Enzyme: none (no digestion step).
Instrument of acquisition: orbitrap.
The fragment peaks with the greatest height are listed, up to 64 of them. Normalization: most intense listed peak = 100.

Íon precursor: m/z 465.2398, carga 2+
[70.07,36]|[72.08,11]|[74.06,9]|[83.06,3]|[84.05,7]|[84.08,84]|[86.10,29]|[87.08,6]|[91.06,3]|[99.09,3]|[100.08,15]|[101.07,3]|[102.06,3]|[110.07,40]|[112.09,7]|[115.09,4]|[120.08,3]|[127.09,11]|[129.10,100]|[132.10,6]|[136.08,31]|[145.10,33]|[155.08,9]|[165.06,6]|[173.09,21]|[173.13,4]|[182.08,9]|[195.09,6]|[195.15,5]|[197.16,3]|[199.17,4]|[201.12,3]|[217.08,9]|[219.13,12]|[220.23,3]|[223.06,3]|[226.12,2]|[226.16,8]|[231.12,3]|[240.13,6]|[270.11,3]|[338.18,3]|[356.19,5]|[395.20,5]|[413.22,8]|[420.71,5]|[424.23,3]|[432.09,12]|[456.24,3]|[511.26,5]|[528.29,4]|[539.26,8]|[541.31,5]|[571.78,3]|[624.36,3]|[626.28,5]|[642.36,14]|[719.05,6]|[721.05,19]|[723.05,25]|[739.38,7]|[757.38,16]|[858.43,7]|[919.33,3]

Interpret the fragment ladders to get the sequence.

Precursor: m/z 465.2398; charge: 2+; neutral mass: 928.465 Da.

Stepping through the y ions from the C-terminus, beginning from water plus a proton (19.018):
y1 132.10: +113.08 = L/I
y2 219.13: +87.03 = S
y3 356.19: +137.06 = H
y4 413.22: +57.03 = G
y5 541.31: +128.09 = K
y6 642.36: +101.05 = T
y7 757.38: +115.02 = D
y8 858.43: +101.05 = T
From the last y ion up to MH+: 71.04 = A

Answer: the peptide is ATDTKGHSL, with calculated mass 928.461 Da. The mass differences alone cannot distinguish L from I.

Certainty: confident
Fragment assignments: 84.08 is Imm-K-NH3; 110.07 is Imm-H; 145.10 is a2+; 86.10 is Imm-L/I; 173.09 is b2+; 757.38 is y7+; 642.36 is y6+; 219.13 is y2+; 74.06 is Imm-T; 155.08 is b2-H2O+; 413.22 is y4+; 739.38 is y7-H2O+; 858.43 is y8+; 132.10 is y1+; 541.31 is y5+; 395.20 is y4-H2O+; 420.71 is y8-H2O++; 356.19 is y3+; 338.18 is y3-H2O+; 456.24 is prec-H2O++; 270.11 is b3-H2O+; 424.23 is TKGH internal; 624.36 is y6-H2O+; 201.12 is y2-H2O+